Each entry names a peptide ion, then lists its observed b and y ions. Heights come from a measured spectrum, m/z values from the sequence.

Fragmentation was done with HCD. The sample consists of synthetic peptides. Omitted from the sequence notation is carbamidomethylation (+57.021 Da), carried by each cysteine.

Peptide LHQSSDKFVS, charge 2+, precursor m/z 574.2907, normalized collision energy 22
106.050  10 = y1+
205.118  90 = y2+
251.150  450 = b2+
352.187  30 = y3+
379.209  110 = b3+
398.701  10 = b7++
466.241  30 = b4+
472.235  220 = b8++
480.282  20 = y4+
517.749  230 = y9++
521.769  999 = b9++
668.300  30 = b6+
682.341  20 = y6+
769.373  90 = y7+
796.395  50 = b7+
897.431  190 = y8+
943.463  60 = b8+
1042.532  10 = b9+

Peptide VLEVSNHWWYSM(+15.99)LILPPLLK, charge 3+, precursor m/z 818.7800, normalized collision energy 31
147.113  40 = y1+
213.160  210 = b2+
260.197  50 = y2+
342.202  120 = b3+
441.271  20 = b4+
470.334  90 = y4+
527.341  10 = y9++
567.386  999 = y5+
576.285  20 = b9++
657.817  30 = b10++
680.471  430 = y6+
701.333  40 = b11++
774.851  30 = b12++
779.405  50 = b7+
793.555  270 = y7+
831.393  10 = b13++
906.639  150 = y8+
965.484  90 = b8+
1053.674  20 = y9+
1121.590  50 = y18++
1140.706  50 = y10+
1151.563  130 = b9+
1303.769  20 = y11+
1314.627  70 = b10+
1401.659  20 = b11+
1489.849  10 = y12+
1548.694  20 = b12+

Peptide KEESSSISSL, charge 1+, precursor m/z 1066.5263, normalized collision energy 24
387.187  40 = b3+
474.219  50 = b4+
561.251  110 = b5+
648.284  160 = b6+
680.346  50 = y7+
761.368  999 = b7+
809.389  70 = y8+
848.400  500 = b8+
935.432  759 = b9+
938.431  110 = y9+

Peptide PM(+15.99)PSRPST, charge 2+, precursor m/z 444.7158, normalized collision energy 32
120.066  10 = y1+
245.095  260 = b2+
304.150  20 = y3+
322.672  40 = y6++
396.189  20 = y7++
547.283  40 = y5+
644.336  999 = y6+
791.372  70 = y7+

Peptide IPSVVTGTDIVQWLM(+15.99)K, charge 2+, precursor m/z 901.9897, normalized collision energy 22
397.245  333 = b4+
496.313  666 = b5+
593.312  333 = y4+
845.448  999 = y15++
1206.619  666 = y10+
1307.666  666 = y11+
1406.735  666 = y12+

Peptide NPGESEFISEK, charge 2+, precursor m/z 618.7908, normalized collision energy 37
147.113  370 = y1+
212.103  240 = b2+
269.124  40 = b3+
276.155  190 = y2+
363.187  999 = y3+
398.167  30 = b4+
476.271  300 = y4+
561.769  210 = y10++
623.340  350 = y5+
752.383  310 = y6+
839.415  400 = y7+
968.457  180 = y8+
1025.479  480 = y9+